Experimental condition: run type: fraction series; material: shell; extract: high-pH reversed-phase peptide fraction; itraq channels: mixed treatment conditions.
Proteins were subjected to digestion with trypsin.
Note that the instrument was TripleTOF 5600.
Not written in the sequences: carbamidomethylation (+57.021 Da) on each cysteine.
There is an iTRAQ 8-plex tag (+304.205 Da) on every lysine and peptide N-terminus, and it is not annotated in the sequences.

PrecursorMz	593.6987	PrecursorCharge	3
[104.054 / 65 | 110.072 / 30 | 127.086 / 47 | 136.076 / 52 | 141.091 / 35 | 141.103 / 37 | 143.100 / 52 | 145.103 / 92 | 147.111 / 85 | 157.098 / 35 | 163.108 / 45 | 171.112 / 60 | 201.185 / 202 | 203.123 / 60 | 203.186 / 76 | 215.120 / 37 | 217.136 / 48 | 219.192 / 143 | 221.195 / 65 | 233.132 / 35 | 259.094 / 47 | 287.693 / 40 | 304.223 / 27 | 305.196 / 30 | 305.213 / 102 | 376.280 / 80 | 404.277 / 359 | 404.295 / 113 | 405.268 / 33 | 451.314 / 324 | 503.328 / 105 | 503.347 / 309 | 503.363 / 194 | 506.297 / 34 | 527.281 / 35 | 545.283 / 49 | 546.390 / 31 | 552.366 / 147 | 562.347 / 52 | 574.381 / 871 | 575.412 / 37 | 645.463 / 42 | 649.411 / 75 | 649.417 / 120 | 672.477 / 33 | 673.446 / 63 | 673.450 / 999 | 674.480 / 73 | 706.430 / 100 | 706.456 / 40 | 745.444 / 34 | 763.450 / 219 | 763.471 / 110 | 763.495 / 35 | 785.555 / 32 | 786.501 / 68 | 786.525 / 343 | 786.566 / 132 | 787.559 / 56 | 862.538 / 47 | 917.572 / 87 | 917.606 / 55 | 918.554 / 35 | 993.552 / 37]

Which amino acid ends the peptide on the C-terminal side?
Lysine (K).

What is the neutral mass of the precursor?
Neutral mass = 3 × (m/z − 1.00728) = 1778.074 Da.

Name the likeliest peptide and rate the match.
VVAVIMVGGPTK, probability 99%

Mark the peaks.
104.054 = imm(M); 157.098 = int(VG); 171.112 = int(VA); 305.213 = whole tag; 376.280 = a1; 404.277 = b1; 451.314 = y1; 503.347 = b2; 546.390 = a3; 552.366 = y2; 574.381 = b3; 649.417 = y3; 673.450 = b4; 706.430 = y4; 745.444 = y5-H2O; 763.471 = y5; 786.525 = b5; 862.538 = y6; 917.572 = b6; 993.552 = y7

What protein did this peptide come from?
Uncharacterized protein (Ahy_B05g076064, A0A444Z2V2), residues 38 to 49.

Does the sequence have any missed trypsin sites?
Missed cleavages: none.

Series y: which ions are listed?
y1, y2, y3, y4, y5, y6 and y7.

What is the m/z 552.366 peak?
The peak at m/z 552.366 is assigned to y2, which represents the last 2 residues (TK), charge 1+.